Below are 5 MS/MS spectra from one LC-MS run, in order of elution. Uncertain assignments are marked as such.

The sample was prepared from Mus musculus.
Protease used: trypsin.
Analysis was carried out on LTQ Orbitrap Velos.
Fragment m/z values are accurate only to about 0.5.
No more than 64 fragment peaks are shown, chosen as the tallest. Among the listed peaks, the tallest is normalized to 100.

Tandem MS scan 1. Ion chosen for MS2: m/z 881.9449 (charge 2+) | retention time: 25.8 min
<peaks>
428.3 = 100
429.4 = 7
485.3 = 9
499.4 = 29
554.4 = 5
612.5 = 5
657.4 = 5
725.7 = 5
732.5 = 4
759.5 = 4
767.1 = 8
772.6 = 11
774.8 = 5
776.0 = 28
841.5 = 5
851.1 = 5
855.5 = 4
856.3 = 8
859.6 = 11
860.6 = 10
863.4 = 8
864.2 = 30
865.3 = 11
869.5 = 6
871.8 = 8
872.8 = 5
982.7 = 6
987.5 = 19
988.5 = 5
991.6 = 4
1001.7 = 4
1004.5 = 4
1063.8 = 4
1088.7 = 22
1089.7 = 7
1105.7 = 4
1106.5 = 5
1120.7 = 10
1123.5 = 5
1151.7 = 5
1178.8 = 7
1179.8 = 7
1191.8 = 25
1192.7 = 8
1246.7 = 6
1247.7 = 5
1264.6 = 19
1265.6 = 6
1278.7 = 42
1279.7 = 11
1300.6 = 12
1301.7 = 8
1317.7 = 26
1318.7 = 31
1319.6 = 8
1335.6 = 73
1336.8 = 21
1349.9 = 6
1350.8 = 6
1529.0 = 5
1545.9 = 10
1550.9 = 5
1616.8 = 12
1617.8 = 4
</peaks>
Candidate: QFWNVPNAM[Oxidation]SQLRR (prob. 90%)
Modifications: oxidation on M9
Observed mass: 1761.875 Da
Fragment matches:
554.4	y4-H2O+
657.4	b5-H2O+
772.6	b6+
859.6	y7-H2O+
869.5	b7-NH3+
991.6	y8+
1088.7	y9+
1089.7	y9+ iso1
1191.8	b10+
1192.7	b10+ iso1
1616.8	y13-H2O+
1617.8	y13-H2O+ iso1

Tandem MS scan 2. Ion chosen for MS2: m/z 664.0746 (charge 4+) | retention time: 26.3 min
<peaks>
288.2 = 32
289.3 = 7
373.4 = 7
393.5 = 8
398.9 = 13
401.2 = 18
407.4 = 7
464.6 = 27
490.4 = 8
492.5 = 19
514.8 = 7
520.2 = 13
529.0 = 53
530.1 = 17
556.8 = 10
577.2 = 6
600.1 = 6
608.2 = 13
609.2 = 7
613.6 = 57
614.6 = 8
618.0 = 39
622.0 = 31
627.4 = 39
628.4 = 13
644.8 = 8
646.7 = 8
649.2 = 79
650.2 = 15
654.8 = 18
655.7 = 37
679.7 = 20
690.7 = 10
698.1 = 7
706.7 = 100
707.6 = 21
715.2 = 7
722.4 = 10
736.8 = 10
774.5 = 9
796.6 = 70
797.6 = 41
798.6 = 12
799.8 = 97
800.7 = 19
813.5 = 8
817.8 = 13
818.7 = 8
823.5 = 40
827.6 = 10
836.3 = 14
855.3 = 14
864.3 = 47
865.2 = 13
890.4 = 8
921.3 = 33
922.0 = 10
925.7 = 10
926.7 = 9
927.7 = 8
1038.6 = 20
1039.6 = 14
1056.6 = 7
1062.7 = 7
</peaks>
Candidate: GEFRHWNEWDANQPQLQSVRR (prob. 99%)
Modifications: none
Observed mass: 2652.269 Da
Fragment matches:
407.4	b6++
490.4	b4+
492.5	y8++
529.0	b8++
613.6	y10++
622.0	b9++
627.4	b5+
628.4	b5+ iso1
649.2	y11++
679.7	b10++
706.7	y12++
799.8	y13++
813.5	b6+
823.5	y19+++
836.3	b13++
864.3	y14++
921.3	y15++
1056.6	b8+

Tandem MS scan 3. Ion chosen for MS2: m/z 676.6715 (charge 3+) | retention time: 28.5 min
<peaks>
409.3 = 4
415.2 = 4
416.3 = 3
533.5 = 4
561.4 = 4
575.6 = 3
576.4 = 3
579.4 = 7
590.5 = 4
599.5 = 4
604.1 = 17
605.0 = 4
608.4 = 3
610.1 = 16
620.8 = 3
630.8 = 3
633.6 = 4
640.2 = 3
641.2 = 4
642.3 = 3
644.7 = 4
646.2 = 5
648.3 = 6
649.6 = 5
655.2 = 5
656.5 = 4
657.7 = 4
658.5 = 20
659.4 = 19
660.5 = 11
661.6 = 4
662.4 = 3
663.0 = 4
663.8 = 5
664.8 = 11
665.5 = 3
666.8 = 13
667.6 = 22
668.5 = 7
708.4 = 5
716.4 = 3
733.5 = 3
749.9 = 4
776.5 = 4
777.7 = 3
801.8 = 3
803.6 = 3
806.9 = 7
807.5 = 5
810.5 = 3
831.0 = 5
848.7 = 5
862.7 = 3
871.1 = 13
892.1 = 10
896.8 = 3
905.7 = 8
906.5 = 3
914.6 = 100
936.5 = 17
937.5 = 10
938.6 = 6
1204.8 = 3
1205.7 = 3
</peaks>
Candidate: [Acetyl]-MLENYRNLTAIGYNWK (prob. 99%)
Modifications: acetylation on the N-terminus
Observed mass: 2026.993 Da
Fragment matches:
590.5	y10++
610.1	y4+
749.9	y12++
806.9	y13++

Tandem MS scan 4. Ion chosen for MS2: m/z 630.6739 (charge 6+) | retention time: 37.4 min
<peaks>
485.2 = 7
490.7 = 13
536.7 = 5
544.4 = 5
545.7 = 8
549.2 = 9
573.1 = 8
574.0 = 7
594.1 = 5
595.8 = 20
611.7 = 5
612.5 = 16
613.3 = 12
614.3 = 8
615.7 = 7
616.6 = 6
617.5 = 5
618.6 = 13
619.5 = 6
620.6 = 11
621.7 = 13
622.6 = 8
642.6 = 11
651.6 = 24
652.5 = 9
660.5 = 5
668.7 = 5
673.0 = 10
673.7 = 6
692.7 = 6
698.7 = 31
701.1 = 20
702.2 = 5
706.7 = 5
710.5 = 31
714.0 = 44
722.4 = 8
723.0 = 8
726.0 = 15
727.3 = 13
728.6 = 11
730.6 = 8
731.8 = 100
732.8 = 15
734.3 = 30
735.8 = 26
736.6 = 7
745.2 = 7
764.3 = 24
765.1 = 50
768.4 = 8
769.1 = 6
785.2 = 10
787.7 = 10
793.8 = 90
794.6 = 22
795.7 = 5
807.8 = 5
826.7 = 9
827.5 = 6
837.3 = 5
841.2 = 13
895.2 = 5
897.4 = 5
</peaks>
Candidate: no confident match
Observed mass: 3778.000 Da

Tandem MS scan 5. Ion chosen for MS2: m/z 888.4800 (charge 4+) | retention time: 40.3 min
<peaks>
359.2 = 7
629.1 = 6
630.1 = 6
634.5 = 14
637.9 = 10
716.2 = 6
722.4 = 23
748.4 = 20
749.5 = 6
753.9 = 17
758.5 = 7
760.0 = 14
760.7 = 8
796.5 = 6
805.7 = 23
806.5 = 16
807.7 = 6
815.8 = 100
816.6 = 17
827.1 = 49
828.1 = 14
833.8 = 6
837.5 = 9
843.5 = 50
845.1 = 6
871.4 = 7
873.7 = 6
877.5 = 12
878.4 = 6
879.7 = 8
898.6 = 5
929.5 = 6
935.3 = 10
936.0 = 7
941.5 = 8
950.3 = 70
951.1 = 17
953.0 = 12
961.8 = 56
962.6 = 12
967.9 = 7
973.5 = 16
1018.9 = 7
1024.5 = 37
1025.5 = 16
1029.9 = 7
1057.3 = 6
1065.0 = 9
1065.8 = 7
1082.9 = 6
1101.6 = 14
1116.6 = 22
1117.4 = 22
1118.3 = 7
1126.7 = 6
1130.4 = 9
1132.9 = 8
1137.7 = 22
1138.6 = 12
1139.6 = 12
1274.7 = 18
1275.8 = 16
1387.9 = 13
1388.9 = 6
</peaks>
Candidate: RSDILLSLRPLHIDGPDHKLHLFENPAFSGR (prob. 90%)
Modifications: none
Observed mass: 3549.891 Da
Fragment matches:
359.2	b3+
634.5	y6+
637.9	y11++
722.4	b19+++
748.4	y7+
749.5	y7+ iso1
760.0	b20+++
805.7	b21+++
815.8	b14++
827.1	y14++
843.5	b22+++
877.5	y8+
878.4	y8+ iso1
898.6	b8+
935.3	b24+++
950.3	b17++
961.8	y17++
973.5	b25+++
1024.5	y9+
1025.5	y9+ iso1
1065.0	y28+++
1082.9	b19++
1130.4	b20-H2O++
1137.7	y10+
1138.6	y10+ iso1
1139.6	b20++
1274.7	y11+
1275.8	y11+ iso1
1387.9	y12+
1388.9	y12+ iso1